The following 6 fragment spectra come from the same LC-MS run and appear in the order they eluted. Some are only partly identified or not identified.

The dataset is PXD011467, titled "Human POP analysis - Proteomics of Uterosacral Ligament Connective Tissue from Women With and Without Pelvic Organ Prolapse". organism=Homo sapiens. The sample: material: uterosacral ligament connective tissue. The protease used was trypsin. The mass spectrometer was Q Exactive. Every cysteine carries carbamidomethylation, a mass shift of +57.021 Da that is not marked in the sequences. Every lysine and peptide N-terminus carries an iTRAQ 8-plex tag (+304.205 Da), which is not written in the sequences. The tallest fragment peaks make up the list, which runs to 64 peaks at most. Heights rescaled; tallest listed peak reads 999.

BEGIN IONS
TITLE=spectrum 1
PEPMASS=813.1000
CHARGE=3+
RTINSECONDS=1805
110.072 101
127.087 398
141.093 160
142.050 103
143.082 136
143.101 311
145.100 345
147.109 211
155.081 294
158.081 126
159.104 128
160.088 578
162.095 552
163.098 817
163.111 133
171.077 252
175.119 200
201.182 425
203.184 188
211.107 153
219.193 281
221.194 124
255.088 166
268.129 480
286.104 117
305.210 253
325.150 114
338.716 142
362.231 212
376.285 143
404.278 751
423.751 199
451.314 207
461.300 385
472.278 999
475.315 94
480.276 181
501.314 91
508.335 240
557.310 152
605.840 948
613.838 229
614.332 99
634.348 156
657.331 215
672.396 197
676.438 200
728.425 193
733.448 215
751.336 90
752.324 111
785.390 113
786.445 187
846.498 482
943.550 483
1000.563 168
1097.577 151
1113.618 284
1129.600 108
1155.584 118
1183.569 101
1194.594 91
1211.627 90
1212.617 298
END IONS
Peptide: VGPP[Oxidation]GPSGNAGP[Oxidation]P[Oxidation]GPP[Oxidation]GPAGK
P(correct): 60%
Alternatives: VGPP[Oxidation]GP[Oxidation]SGNAGPP[Oxidation]GPP[Oxidation]GPAGK [10%]
Precursor neutral mass: 2436.278 Da
Explained peaks, assuming the first: 268.129 [internal GPP[Oxidation]]; 305.210 [tag ion]; 325.150 [internal GPP[Oxidation]G]; 338.716 [y4++]; 376.285 [a1]; 404.278 [b1]; 423.751 [y6++]; 451.314 [y1]; 461.300 [b2]; 472.278 [y7++]; 508.335 [y2]; 557.310 [y9++]; 613.838 [y10++]; 676.438 [y4]; 728.425 [b5]; 733.448 [y5]; 846.498 [y6]; 943.550 [y7]; 1000.563 [y8]; 1113.618 [y9]; 1194.594 [b11-NH3]; 1211.627 [b11]

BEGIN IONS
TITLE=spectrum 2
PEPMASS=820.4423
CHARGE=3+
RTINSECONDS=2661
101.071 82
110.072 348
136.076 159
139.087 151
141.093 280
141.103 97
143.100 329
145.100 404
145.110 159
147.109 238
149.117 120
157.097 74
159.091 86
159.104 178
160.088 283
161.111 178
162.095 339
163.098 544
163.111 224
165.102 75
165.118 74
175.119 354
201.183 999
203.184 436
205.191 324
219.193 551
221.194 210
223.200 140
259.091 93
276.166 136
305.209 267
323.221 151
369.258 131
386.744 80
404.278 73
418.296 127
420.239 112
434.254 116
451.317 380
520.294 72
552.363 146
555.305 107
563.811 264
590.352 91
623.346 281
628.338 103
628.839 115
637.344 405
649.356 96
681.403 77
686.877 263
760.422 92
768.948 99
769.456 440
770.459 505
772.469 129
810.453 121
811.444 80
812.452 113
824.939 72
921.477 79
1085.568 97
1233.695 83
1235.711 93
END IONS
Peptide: ERPPAPSSFVFQEETK isolated at M+2
P(correct): 95%
Backbone bonds with an ion: 10 of 15
Protein's organism: Homo sapiens
Precursor neutral mass: 2458.305 Da (M+2 peak)
Explained peaks: 101.071 [imm. Q]; 305.209 [tag ion]; 434.254 [b1]; 451.317 [y1]; 520.294 [b7++]; 552.363 [y2]; 563.811 [b8++]; 590.352 [b2]; 628.338 [b9-H2O++]; 628.839 [b9-H2O++ isotope]; 637.344 [b9++]; 681.403 [y3]; 686.877 [b10++]; 810.453 [y4]; 921.477 [y5-NH3]; 1085.568 [y6]

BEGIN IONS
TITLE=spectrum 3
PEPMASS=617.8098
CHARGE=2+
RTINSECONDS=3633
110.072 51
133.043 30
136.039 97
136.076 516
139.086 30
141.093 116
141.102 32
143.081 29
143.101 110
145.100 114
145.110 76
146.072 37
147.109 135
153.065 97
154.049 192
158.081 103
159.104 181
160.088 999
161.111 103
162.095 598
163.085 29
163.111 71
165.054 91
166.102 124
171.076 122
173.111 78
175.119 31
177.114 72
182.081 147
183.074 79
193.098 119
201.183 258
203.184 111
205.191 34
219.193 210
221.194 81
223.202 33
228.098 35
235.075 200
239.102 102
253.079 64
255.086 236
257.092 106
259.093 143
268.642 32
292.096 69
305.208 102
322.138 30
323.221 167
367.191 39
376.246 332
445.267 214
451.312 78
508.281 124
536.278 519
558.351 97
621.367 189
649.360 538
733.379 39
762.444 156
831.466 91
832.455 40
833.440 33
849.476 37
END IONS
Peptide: ACLISM[Oxidation]GY
P(correct): 99%
Error: +0.8 ppm
Backbone bonds with an ion: 7 of 7
Precursor neutral mass: 1233.605 Da
Peptide ends: one end was not made by the enzyme
Explained peaks: 133.043 [imm. C(cam)]; 136.076 [imm. Y]; 182.081 [y1]; 239.102 [y2]; 292.096 [internal SM[Oxidation]G]; 322.138 [y3-CH4SO]; 376.246 [b1]; 508.281 [a2]; 536.278 [b2]; 621.367 [a3]; 649.360 [b3]; 762.444 [b4]; 831.466 [b5-H2O]; 849.476 [b5]

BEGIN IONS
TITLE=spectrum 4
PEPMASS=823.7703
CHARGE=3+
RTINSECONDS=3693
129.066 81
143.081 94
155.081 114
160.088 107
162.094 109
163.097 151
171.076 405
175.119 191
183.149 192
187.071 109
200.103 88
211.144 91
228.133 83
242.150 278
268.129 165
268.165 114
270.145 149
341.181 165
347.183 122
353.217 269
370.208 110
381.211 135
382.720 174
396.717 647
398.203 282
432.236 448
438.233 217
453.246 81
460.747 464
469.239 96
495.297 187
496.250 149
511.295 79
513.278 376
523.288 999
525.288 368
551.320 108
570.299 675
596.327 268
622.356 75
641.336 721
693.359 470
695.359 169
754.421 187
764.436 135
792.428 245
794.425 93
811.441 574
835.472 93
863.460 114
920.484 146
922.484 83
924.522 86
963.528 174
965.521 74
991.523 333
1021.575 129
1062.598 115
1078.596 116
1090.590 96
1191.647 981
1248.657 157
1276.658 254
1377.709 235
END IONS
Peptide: unknown
Precursor neutral mass: 2468.289 Da

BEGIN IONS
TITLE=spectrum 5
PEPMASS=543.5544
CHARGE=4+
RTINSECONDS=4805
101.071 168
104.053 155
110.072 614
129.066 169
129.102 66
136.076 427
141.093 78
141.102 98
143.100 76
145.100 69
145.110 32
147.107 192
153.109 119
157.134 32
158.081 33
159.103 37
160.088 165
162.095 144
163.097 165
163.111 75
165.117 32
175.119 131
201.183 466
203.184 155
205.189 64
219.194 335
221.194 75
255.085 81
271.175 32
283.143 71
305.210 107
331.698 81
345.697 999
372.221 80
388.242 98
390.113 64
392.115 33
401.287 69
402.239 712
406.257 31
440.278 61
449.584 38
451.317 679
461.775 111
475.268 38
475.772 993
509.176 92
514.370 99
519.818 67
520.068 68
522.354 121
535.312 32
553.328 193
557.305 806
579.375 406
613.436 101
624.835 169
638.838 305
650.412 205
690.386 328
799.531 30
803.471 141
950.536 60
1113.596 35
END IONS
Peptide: TFHIFYYMIAGAK isolated at M+1
P(correct): 99%
Backbone bonds with an ion: 11 of 12
Protein's organism: Homo sapiens
Precursor neutral mass: 2170.188 Da (M+1 peak)
Explained peaks: 101.071 [internal AG-CO]; 104.053 [imm. M]; 110.072 [imm. H]; 129.066 [internal AG]; 136.076 [imm. Y]; 305.210 [tag ion]; 345.697 [b3++]; 402.239 [b4++]; 406.257 [b1]; 451.317 [y1]; 475.772 [b5++]; 522.354 [y2]; 535.312 [b2-H2O]; 553.328 [b2]; 557.305 [b6++]; 579.375 [y3]; 638.838 [b7++]; 650.412 [y4]; 690.386 [b3]; 803.471 [b4]; 950.536 [b5]; 1113.596 [b6]

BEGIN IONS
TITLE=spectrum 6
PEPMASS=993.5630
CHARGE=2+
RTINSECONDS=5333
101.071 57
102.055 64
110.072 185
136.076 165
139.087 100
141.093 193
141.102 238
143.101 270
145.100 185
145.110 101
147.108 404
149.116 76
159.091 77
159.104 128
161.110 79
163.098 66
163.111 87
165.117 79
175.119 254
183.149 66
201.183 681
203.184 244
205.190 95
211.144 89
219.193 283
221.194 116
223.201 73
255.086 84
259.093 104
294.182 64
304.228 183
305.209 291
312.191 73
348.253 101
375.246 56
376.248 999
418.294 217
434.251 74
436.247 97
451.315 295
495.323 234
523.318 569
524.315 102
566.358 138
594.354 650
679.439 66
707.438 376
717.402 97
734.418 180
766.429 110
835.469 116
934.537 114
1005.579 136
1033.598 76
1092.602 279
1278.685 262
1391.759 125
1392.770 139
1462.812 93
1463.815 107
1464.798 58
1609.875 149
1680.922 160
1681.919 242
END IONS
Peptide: AFALWSAVTPLTFTR isolated at M+1
P(correct): 99%
Backbone bonds with an ion: 10 of 14
Protein's organism: Homo sapiens
Precursor neutral mass: 1985.111 Da (M+1 peak)
Explained peaks: 159.091 [imm. W]; 175.119 [y1]; 183.149 [internal PL-CO]; 211.144 [internal PL]; 294.182 [internal TPL-H2O]; 312.191 [internal TPL]; 348.253 [a1]; 376.248 [b1]; 495.323 [a2]; 523.318 [b2]; 566.358 [a3]; 594.354 [b3]; 707.438 [b4]; 717.402 [y6-NH3]; 734.418 [y6]; 835.469 [y7]; 934.537 [y8]; 1005.579 [y9]; 1092.602 [y10]; 1278.685 [y11]; 1391.759 [y12]; 1392.770 [y12 isotope]; 1462.812 [y13]; 1463.815 [y13 isotope]; 1609.875 [y14]